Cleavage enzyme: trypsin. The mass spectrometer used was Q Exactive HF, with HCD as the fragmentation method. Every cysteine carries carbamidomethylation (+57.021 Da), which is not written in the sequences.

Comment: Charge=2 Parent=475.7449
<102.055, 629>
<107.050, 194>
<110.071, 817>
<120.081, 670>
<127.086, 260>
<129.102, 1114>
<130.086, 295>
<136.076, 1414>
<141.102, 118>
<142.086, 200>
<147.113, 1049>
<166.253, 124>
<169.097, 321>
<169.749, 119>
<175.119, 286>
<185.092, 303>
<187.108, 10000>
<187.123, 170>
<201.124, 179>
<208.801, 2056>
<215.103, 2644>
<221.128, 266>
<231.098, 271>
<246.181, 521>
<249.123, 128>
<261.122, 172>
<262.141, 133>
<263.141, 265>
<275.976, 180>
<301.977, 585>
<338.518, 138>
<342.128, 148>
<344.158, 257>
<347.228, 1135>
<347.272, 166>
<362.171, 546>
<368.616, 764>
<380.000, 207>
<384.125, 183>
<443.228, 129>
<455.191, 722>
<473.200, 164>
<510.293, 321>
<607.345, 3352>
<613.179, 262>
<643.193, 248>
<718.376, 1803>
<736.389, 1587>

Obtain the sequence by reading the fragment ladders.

The neutral mass of the precursor (m/z 475.7449, 2+) is 949.475 Da.

Reading from the C-terminal end, the y series starts at water plus a proton (19.018):
y1 147.113: +128.095 = K
y2 246.181: +99.068 = V
y3 347.228: +101.047 = T
y4 510.293: +163.065 = Y
y5 607.345: +97.052 = P
y6 736.389: +129.044 = E
Beyond the last y ion, up to the whole peptide (MH+): 214.09 = a gap, perhaps D + V

These steps get as far as {214.09}EPYTVK, leaving the gaps open.

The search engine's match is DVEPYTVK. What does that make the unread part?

DV accounts for the 214.09 gap (calc. 214.095).
Peptide mass: 949.476 Da (calculated).

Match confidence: 99%
Annotation: 102.055 [immonium E]; 129.102 [y1-H2O]; 130.086 [y1-NH3]; 136.076 [immonium Y]; 147.113 [y1]; 187.108 [a2]; 201.124 [internal TV]; 215.103 [b2]; 246.181 [y2]; 261.122 [internal PY]; 344.158 [internal PYT-H2O]; 347.228 [y3]; 362.171 [internal PYT]; 510.293 [y4]; 607.345 [y5]; 718.376 [y6-H2O]; 736.389 [y6]